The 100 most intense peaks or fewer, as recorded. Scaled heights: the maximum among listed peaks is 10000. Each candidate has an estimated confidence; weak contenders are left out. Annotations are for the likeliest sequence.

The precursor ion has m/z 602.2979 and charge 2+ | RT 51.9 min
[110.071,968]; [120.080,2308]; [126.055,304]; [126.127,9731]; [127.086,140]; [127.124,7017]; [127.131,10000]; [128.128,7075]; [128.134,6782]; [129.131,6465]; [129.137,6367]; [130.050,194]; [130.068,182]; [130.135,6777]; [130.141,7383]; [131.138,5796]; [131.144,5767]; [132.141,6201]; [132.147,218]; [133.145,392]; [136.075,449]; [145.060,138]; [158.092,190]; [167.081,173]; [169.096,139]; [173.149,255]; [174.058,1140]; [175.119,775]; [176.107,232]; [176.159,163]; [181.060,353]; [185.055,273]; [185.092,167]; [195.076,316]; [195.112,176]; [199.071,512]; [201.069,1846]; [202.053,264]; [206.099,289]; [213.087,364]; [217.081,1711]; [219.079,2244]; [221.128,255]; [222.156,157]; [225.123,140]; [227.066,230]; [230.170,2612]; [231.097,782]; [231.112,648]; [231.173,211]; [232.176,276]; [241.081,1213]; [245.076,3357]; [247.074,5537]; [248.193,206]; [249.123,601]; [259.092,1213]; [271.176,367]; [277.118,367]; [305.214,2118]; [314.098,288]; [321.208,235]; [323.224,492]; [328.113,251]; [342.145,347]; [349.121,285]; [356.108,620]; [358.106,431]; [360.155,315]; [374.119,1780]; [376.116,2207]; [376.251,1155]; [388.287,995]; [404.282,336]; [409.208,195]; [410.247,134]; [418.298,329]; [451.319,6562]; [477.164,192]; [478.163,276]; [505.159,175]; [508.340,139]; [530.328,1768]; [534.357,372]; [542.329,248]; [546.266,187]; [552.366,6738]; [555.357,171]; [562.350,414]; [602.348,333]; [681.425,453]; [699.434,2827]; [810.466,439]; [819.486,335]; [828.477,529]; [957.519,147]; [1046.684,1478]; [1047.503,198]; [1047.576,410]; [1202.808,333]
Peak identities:
ion	m/z
y1	451.319
y2	552.366
y3	699.434
y4	828.477
y5	957.519
b2	247.074
b3	376.116
b4	505.159
y2-H2O	534.357
y3-H2O	681.425
y4-H2O	810.466
b3-H2O	358.106
a2	219.079
a4	477.164
internal-DE-CO	217.081
internal-FT-CO	221.128
internal-DE-H2O	227.066
internal-EE-CO	231.097
internal-FT-H2O	231.112
internal-EE-H2O	241.081
internal-DE	245.076
internal-FT	249.123
internal-EE	259.092
internal-EF	277.118
internal-DEE-H2O	356.108
internal-DEE	374.119
F immonium	120.080
cleaved tag	305.214
reporter	126.127
reporter	127.124
reporter	127.131
reporter	128.128
reporter	128.134
reporter	129.131
reporter	129.137
reporter	130.135
reporter	130.141
reporter	131.138
reporter	131.144
reporter	132.141
reporter	132.147
reporter	133.145
ID: MDEEFTK(tmtpro)
Certainty: 0.98
Chemical formula: C46[13C]7H83N9[15N]2O18S
Calculated mass: 1202.5814 Da
Precursor error: -0.1 ppm
Intensity explained: 84%
Cleavages seen: 5 of 6
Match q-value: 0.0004
Source protein: Eukaryotic translation initiation factor 3 subunit C (Eif3c, Q8R1B4)
Location: 449-455
Neutral mass: 1202.581 Da

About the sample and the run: Taxon: Mus musculus. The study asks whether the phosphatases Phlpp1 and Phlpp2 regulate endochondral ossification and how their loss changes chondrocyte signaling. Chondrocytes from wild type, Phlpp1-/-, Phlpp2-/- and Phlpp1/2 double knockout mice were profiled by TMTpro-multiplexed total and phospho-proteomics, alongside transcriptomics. Experimental condition: material: chondrocytes; extract: total protein (unenriched); fraction: 09. Proteins were cut into peptides with trypsin. Measured on Orbitrap Fusion Lumos.